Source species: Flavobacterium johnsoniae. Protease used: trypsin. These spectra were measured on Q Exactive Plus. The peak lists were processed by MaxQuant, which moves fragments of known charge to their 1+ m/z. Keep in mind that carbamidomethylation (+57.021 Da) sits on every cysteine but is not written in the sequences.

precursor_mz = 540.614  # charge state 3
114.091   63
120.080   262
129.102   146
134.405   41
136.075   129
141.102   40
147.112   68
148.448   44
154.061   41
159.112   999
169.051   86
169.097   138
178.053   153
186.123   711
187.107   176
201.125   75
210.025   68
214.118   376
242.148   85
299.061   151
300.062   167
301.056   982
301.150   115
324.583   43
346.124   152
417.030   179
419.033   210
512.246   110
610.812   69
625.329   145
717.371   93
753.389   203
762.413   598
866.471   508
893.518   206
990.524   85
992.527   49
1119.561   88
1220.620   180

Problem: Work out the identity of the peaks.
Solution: y1 +K at 147.112, y7 at 762.413, y9 +DL at 990.524, y10 +E at 1119.561, y11 +T at 1220.620, y11^2+ at 610.812, y13^2+ +NV at 717.371, b2 +SV at 187.107, b3 +N at 301.150, y1-18 at 129.102, y2-17 at 201.125, b2-18 at 169.097, a2 at 159.112, internal TED at 346.124, Imm-F at 120.080

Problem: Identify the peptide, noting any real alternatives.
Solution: SVNVTEDLPGKDFAK - secure